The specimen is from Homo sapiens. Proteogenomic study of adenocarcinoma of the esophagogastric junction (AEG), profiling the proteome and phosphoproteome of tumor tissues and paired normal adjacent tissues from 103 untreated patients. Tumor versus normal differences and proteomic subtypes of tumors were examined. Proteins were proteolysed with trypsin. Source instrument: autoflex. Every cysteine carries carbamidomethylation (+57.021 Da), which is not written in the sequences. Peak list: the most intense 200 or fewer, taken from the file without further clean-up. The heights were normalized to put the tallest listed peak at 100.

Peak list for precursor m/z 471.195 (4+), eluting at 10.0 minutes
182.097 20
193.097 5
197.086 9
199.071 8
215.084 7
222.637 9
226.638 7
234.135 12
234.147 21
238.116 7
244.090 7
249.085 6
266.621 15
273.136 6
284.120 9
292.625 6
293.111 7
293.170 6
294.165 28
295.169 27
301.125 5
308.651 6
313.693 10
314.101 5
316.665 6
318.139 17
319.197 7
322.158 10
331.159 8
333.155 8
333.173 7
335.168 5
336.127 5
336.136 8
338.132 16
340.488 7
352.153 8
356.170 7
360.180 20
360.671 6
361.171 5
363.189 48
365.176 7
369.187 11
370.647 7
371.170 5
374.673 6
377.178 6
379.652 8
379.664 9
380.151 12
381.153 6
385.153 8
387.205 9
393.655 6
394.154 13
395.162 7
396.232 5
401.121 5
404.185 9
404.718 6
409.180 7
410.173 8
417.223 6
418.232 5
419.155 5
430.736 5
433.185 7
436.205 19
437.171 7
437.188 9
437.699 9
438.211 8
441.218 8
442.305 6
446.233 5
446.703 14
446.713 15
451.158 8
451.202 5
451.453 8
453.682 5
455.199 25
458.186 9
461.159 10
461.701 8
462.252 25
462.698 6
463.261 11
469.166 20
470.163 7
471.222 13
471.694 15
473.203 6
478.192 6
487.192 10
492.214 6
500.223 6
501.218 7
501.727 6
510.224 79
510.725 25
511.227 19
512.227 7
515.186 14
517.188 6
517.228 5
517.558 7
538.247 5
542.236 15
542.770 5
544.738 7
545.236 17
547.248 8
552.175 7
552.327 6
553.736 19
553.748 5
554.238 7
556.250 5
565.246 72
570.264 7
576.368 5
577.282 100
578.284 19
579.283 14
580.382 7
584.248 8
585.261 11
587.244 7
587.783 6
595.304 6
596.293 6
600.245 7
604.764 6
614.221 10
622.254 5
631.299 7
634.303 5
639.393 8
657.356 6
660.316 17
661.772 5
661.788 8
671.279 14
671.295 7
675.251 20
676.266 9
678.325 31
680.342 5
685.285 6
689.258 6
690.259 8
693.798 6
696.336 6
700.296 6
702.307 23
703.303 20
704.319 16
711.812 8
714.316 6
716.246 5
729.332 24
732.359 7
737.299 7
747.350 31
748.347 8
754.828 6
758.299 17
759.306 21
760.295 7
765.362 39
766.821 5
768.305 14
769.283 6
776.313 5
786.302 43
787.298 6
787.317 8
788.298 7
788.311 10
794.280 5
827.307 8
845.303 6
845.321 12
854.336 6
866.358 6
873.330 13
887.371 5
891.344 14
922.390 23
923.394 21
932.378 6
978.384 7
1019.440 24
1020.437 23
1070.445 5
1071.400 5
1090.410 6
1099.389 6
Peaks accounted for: y_2 at 234.147; y_4 at 436.205; y_5 at 565.246; y_6 at 702.307; y_7(2+) at 433.185; y_8 at 922.390; y_8(2+) at 461.701; y_9 at 1019.440; y_9(2+) at 510.224; y_9(3+) at 340.488; y_10(2+) at 553.736; y_12(2+) at 661.788; b_2 at 294.165; b_3 at 461.159; b_5 at 675.251; b_5(2+) at 338.132; b_6 at 776.313; y_3-18 at 331.159; y_6-17 at 685.285; y_9-18(2+) at 501.218; y_10-18(2+) at 544.738; y_10-17(2+) at 545.236; y_14-17(2+) at 786.302; y_15-18(2+) at 854.336; b_3-98 at 363.189; b_3-98(2+) at 182.097; b_4-98 at 462.252; b_5-98 at 577.282; b_6-98 at 678.325; b_6-18 at 758.299; b_6-18(2+) at 379.652; b_6-17(2+) at 380.151; b_7-98 at 765.362; b_7-18 at 845.321; precursor-98(4+) at 446.703; int HESD at 469.166; int GYHE at 487.192; int PGYHE at 584.248; int PGYHES at 671.279; y_9(2+)+i at 510.725; y_9(2+)+2i at 511.227; y_10(2+)+i at 554.238; b_5-98+i at 578.284; b_5-98+2i at 579.283; y_8+i at 923.394; y_9+i at 1020.437
Candidate: RHS[Phospho]VDTSPGYHESDSK 99%
Modified residues: phosphorylation on S3
Chemical formula: C74H113N24O32P
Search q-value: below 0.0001
Species: Homo sapiens